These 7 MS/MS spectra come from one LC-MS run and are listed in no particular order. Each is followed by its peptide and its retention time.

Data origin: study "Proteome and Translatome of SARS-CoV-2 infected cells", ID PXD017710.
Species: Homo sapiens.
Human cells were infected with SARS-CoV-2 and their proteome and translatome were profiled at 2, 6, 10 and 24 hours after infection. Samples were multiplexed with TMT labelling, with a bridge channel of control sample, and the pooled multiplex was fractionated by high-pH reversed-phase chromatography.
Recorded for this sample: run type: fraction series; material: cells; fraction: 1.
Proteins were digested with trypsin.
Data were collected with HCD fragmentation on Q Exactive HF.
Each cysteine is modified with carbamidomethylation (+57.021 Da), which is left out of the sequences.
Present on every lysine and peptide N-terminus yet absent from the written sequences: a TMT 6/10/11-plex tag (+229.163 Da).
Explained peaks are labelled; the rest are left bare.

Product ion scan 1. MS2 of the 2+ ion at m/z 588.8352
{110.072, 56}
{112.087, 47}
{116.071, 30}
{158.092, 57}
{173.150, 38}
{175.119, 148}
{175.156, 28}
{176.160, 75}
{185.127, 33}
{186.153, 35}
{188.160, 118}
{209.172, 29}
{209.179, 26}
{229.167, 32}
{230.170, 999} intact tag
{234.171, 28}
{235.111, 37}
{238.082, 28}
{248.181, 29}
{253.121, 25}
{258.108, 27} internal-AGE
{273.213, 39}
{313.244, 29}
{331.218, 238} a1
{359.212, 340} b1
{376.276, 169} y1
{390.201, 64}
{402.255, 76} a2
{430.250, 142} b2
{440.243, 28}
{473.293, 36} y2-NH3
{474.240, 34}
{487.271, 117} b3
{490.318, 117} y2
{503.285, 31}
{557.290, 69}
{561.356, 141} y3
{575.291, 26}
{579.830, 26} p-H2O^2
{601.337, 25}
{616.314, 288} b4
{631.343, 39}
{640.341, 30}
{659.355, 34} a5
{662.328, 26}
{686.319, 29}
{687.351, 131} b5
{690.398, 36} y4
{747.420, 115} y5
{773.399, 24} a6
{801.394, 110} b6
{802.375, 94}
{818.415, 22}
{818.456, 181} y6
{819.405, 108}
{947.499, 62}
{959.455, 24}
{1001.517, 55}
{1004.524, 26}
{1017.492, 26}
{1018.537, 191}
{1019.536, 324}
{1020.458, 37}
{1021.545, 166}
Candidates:
1. EAGEANK | 0.99
RT (min): 12.2

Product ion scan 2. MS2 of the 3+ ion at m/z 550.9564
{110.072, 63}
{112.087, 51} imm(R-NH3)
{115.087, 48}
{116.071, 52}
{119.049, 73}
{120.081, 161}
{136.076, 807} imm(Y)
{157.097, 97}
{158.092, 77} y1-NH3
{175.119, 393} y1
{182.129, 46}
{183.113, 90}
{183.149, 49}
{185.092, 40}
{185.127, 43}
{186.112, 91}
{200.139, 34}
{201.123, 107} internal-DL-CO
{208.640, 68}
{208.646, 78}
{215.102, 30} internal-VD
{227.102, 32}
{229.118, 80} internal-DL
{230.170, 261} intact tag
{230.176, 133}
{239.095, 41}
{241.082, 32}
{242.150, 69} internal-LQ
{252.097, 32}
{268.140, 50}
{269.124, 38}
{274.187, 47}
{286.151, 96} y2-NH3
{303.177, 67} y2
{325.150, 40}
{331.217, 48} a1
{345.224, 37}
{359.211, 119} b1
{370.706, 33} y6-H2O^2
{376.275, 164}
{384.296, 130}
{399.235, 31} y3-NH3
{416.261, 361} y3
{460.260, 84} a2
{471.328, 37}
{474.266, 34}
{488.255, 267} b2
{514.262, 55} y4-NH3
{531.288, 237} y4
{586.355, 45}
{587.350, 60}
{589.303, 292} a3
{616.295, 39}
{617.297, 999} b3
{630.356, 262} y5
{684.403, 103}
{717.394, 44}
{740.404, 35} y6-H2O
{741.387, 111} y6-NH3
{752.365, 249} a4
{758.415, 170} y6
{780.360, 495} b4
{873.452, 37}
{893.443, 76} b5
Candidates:
1. EEEYLQVDLQR | 0.99
RT (min): 70.2

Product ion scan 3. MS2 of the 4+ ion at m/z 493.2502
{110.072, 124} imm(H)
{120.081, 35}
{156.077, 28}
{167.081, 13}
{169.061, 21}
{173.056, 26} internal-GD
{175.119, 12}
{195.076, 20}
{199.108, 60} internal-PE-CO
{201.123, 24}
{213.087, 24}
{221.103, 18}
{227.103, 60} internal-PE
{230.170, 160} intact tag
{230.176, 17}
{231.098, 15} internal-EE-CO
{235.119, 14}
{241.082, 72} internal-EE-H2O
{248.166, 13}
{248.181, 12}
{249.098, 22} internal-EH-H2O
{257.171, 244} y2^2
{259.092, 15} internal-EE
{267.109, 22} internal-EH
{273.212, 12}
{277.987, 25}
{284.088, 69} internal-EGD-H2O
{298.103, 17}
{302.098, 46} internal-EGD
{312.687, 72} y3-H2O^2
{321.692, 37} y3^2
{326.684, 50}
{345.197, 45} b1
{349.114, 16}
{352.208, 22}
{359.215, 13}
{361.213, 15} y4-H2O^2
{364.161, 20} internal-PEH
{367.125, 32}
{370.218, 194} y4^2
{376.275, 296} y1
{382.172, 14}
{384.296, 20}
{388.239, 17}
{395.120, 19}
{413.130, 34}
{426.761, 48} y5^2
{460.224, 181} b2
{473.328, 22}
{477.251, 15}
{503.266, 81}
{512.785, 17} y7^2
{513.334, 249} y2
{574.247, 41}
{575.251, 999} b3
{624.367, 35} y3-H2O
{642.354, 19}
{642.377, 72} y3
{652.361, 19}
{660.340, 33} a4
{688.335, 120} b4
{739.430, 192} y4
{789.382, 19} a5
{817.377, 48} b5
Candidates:
1. DDDIEEGDLPEHK | 0.99
RT (min): 47.3

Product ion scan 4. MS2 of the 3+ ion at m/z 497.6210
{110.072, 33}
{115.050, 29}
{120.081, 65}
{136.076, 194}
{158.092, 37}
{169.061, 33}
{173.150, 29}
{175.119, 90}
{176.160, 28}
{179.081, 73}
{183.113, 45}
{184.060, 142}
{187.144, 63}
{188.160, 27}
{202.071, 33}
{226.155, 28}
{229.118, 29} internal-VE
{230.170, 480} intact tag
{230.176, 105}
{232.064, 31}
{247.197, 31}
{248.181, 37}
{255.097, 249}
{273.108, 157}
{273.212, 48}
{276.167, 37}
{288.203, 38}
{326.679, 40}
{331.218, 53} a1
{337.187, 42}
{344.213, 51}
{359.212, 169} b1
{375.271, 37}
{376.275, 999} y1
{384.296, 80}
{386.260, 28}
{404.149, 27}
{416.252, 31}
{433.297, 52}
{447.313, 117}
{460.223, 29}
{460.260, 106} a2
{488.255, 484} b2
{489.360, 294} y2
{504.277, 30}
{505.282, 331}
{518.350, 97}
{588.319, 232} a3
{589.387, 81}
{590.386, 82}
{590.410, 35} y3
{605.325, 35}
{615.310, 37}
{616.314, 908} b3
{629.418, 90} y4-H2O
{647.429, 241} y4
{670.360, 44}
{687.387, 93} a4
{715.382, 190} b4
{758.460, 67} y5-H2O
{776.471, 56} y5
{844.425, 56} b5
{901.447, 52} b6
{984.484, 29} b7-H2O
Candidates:
1. EEQVEGTIK | 0.99
RT (min): 40.9

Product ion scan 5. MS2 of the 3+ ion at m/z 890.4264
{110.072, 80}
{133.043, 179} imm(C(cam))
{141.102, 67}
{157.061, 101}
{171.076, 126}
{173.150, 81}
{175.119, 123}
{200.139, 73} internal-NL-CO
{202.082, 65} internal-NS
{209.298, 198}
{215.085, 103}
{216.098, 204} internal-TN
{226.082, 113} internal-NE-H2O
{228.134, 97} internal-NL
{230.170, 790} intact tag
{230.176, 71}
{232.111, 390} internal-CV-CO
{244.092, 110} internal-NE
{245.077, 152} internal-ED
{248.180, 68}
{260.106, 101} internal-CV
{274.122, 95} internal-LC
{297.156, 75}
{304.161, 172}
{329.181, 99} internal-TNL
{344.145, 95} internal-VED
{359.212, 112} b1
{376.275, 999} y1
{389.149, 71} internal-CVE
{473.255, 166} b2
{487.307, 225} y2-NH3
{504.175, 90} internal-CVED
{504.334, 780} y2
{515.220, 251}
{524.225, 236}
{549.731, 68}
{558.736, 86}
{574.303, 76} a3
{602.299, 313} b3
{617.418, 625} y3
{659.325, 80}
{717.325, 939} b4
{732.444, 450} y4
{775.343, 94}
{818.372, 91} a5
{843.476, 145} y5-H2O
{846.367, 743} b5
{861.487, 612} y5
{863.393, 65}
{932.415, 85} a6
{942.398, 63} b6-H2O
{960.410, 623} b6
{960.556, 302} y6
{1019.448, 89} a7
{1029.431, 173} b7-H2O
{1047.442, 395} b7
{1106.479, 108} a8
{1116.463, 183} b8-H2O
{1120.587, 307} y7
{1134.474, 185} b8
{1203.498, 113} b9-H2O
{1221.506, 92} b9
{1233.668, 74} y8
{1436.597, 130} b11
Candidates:
1. ENEDENSSSTNLCVEDLQK | 0.99
RT (min): 66.0

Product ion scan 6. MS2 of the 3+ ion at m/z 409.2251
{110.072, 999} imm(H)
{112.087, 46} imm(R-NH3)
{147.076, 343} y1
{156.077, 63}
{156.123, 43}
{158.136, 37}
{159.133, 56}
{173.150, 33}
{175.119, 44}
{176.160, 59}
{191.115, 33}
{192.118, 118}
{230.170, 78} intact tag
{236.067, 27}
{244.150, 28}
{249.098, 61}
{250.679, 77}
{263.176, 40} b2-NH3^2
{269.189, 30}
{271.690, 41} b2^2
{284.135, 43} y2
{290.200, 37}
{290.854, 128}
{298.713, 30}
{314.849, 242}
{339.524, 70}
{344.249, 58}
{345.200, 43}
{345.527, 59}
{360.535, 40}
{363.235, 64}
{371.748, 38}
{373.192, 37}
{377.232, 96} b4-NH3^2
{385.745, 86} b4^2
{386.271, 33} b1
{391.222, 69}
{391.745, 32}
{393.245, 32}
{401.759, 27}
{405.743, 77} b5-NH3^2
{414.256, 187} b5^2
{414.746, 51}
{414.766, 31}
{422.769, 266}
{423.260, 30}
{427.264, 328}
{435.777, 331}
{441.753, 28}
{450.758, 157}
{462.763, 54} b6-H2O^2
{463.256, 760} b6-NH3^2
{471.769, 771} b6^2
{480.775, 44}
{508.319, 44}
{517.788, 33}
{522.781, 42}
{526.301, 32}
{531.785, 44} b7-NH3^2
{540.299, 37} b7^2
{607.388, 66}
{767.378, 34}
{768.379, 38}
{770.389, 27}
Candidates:
1. RRVEGDHQ | 0.99
RT (min): 5.7

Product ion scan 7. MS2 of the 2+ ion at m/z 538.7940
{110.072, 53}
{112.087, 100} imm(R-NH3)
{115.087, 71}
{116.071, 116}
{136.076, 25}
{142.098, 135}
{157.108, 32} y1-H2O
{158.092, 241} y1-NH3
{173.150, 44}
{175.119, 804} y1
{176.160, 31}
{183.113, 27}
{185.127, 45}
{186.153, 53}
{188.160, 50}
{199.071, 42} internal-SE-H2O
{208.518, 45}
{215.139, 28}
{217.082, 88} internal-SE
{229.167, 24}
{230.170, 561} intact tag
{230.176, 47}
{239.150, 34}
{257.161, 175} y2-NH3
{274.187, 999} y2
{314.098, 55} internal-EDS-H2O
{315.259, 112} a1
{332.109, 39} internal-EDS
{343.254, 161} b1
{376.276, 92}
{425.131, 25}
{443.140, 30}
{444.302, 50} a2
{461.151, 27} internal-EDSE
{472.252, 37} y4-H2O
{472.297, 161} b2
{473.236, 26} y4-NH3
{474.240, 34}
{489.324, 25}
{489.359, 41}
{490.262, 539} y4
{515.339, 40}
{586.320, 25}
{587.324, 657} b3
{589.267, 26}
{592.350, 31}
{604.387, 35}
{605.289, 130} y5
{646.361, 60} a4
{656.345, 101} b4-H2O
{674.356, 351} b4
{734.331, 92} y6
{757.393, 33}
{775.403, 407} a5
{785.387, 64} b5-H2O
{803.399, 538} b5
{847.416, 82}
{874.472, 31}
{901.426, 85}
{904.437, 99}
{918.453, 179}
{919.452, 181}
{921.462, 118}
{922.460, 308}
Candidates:
1. LEDSEVR | 0.99
RT (min): 23.4